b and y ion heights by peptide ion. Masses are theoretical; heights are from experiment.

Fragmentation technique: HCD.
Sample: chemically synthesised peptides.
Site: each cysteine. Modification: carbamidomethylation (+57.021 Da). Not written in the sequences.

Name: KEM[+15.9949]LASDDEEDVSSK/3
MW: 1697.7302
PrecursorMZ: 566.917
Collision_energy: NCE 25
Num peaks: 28
147.113 19 y1
161.092 10 y3²⁺
234.145 21 y2
295.154 21 b5²⁺
321.177 57 y3
332.661 8 y6²⁺
338.670 27 b6²⁺
396.184 8 b7²⁺
397.182 6 y7²⁺
405.180 18 b3
420.245 26 y4
453.697 8 b8²⁺
454.696 12 y8²⁺
512.209 7 y9²⁺
518.264 48 b4
535.272 77 y5
555.725 9 y10²⁺
589.301 67 b5
640.253 7 b11²⁺
664.315 100 y6
676.333 26 b6
791.360 29 b7
793.357 37 y7
906.387 50 b8
908.384 31 y8
1023.411 8 y9
1035.430 17 b9
1110.443 9 y10

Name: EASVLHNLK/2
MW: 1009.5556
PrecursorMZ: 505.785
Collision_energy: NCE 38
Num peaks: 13
147.113 86 y1
201.087 32 b2
256.153 11 y4²⁺
260.197 16 y2
288.119 13 b3
312.695 16 y5²⁺
362.229 6 y6²⁺
374.240 88 y3
405.745 9 y7²⁺
511.299 100 y4
624.383 98 y5
723.451 19 y6
810.483 42 y7

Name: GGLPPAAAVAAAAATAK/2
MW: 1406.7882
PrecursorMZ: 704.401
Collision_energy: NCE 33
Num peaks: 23
147.113 22 y1
218.150 10 y2
228.134 5 b3
319.198 5 y3
325.187 88 b4
390.235 5 y4
422.240 8 b5
458.267 9 y11²⁺
461.272 6 y5
493.277 12 b6
532.309 6 y6
542.311 20 y13²⁺
564.314 11 b7
603.346 13 y7
635.351 8 b8
674.383 23 y8
734.420 6 b9
773.452 15 y9
844.489 27 y10
915.526 20 y11
947.531 7 b12
986.563 13 y12
1083.616 100 y13

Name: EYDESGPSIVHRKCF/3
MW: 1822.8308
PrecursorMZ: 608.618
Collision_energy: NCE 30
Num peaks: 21
166.086 3 y1
293.113 4 b2
326.117 5 y2
374.190 2 y5²⁺
408.140 2 b3
423.724 5 y6²⁺
454.212 3 y3
480.266 4 y7²⁺
523.782 4 y8²⁺
572.308 29 y9²⁺
600.819 71 y10²⁺
610.313 7 y4
644.335 100 y11²⁺
708.856 32 y12²⁺
747.372 13 y5
766.370 71 y13²⁺
846.440 15 y6
847.901 3 y14²⁺
959.524 2 y7
1046.556 2 y8
1143.609 2 y9

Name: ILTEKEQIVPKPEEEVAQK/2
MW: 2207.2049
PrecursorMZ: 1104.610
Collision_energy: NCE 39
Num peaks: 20
147.113 30 y1
227.175 74 b2
275.171 22 y2
328.223 33 b3
346.208 52 y3
445.277 23 y4
457.266 14 b4
574.320 17 y5
585.361 14 b5
703.362 20 y6
714.403 54 b6
842.462 51 b7
876.481 8 y15²⁺
929.457 88 y8
955.546 24 b8
1054.614 20 b9
1057.552 11 y9
1154.605 100 y10
1253.674 21 y11
1366.758 12 y12

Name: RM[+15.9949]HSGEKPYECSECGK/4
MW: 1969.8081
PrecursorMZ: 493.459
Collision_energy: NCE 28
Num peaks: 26
147.113 19 y1
204.134 22 y2
221.105 69 b3²⁺
264.621 57 b4²⁺
364.165 42 y3
368.175 11 b9³⁺
370.639 30 y6²⁺
411.189 34 b10³⁺
421.701 11 b7²⁺
441.203 65 b3
464.533 25 b11³⁺
565.218 15 y9²⁺
580.240 100 y5
605.576 13 y15³⁺
616.280 25 b10²⁺
629.266 16 y10²⁺
693.787 12 y11²⁺
696.295 19 b11²⁺
714.299 12 b6
722.298 90 y12²⁺
739.811 17 b12²⁺
740.270 96 y6
765.814 82 y13²⁺
804.333 18 b13²⁺
869.313 36 y7
1129.429 32 y9

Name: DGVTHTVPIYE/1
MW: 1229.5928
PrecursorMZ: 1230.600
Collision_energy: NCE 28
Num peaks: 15
272.124 1 b3
311.124 4 y2
373.172 2 b4
510.231 20 b5
521.261 14 y4
611.278 64 b6
620.329 6 y5
710.347 100 b7
721.377 1 y6
807.400 5 b8
858.436 8 y7
920.484 13 b9
959.483 3 y8
1083.547 12 b10
1115.573 4 y10

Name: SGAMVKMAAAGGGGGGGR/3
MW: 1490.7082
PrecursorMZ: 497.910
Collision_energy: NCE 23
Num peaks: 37
145.061 10 b2
175.119 1 y1
202.106 6 y5²⁺
216.098 19 b3
230.617 21 y6²⁺
259.128 19 y7²⁺
287.638 33 y8²⁺
289.162 6 y3
323.157 24 y9²⁺
346.183 20 y4
347.138 13 b4
358.675 5 y10²⁺
388.693 5 b8²⁺
403.205 41 y5
424.212 11 b9²⁺
446.207 22 b5
459.730 11 b10²⁺
460.226 61 y6
488.241 14 b11²⁺
516.752 6 b12²⁺
517.248 58 y7
523.762 17 y13²⁺
545.263 4 b13²⁺
573.296 24 y14²⁺
574.269 100 y8
638.816 25 y15²⁺
645.306 24 y9
674.335 12 y16²⁺
702.845 4 y17²⁺
705.342 6 b7
716.343 7 y10
776.379 15 b8
787.381 5 y11
847.416 47 b9
918.454 26 b10
975.475 10 b11
1032.496 3 b12

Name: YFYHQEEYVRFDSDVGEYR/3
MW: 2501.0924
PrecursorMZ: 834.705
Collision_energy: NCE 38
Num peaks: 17
175.119 56 y1
311.139 34 b2
338.182 88 y2
524.246 7 y4
623.315 100 y5
738.342 7 y6
753.355 20 y12²⁺
817.876 19 y13²⁺
825.374 36 y7
882.397 50 y14²⁺
882.886 35 b13²⁺
940.400 17 b14²⁺
940.401 17 y8
946.427 61 y15²⁺
1014.956 34 y16²⁺
1087.469 17 y9
1096.488 25 y17²⁺

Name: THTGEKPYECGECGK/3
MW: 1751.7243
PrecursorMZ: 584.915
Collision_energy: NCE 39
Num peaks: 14
147.113 16 y1
204.134 18 y2
239.114 100 b2
340.162 8 b3
364.165 28 y3
397.183 5 b4
526.226 7 b5
550.213 25 y9²⁺
614.260 7 y10²⁺
710.260 28 y6
757.816 16 y13²⁺
839.302 19 y7
1002.366 12 y8
1099.418 55 y9